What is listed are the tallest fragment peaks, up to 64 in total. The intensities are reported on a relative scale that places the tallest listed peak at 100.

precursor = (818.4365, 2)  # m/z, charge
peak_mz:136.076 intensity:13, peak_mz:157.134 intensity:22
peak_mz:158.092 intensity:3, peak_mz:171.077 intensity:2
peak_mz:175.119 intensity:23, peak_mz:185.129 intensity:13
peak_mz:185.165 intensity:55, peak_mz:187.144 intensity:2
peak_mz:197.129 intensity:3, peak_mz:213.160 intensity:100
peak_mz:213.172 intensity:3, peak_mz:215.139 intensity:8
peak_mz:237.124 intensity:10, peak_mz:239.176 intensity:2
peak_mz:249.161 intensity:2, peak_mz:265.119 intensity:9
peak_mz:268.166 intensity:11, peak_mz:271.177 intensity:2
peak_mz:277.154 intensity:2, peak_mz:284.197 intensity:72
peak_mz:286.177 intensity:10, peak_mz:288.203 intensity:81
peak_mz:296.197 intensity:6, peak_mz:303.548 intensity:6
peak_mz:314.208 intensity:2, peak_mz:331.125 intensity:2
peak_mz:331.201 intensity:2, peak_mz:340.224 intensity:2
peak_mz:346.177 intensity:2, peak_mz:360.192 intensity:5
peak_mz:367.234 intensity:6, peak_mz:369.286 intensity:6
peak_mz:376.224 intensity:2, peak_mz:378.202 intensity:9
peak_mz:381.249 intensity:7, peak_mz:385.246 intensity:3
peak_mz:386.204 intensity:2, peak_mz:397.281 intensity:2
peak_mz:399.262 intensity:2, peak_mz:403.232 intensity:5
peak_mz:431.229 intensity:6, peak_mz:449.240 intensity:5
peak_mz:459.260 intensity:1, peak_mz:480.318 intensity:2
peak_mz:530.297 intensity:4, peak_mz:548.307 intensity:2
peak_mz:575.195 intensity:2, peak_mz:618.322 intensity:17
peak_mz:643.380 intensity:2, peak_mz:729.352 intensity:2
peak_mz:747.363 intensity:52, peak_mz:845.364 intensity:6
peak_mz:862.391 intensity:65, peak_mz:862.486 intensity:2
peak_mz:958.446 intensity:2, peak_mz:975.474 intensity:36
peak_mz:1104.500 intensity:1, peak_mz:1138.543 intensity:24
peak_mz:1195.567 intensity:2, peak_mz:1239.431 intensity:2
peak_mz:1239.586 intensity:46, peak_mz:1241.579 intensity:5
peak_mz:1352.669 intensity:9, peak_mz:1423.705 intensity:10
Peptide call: VLAITYLN(deam)ESQDLR
Posterior probability: 99%
Calculated mass: 1634.8516 Da
Matched intensity: 91%
Bonds covered: 11 of 13
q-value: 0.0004
Organism: Equus caballus
Measured neutral mass: 1634.858 Da
What each peak is: [(175.119, "y1 +R"), (288.203, "y2 +L"), (403.232, "y3 +D"), (618.322, "y5 +SQ"), (747.363, "y6 +E"), (862.391, "y7 +N(deam)"), (975.474, "y8 +L"), (1138.543, "y9 +Y"), (1239.586, "y10 +T"), (1352.669, "y11 +I"), (1423.705, "y12 +A"), (213.160, "b2 +VL"), (284.197, "b3 +A"), (397.281, "b4 +I"), (158.092, "y1-NH3"), (271.177, "y2-NH3"), (386.204, "y3-NH3"), (729.352, "y6-H2O"), (845.364, "y7-NH3"), (958.446, "y8-NH3"), (480.318, "b5-H2O"), (643.380, "b6-H2O"), (185.165, "a2"), (369.286, "a4"), (157.134, "internal-LA-CO"), (185.129, "internal-LA"), (187.144, "internal-IT-CO"), (197.129, "internal-IT-H2O"), (215.139, "internal-IT"), (237.124, "internal-TY-CO"), (249.161, "internal-YL-CO"), (265.119, "internal-TY"), (268.166, "internal-AIT-H2O"), (277.154, "internal-YL"), (286.177, "internal-AIT"), (331.125, "internal-SQD"), (360.192, "internal-ITY-H2O"), (378.202, "internal-ITY"), (399.262, "internal-LAIT"), (449.240, "internal-AITY"), (136.076, "Imm-Y")]

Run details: The sample analysed here came from Equus caballus. Experimental condition: material: dentin. Proteins were proteolysed with trypsin. Mass spectrometer: Q Exactive HF.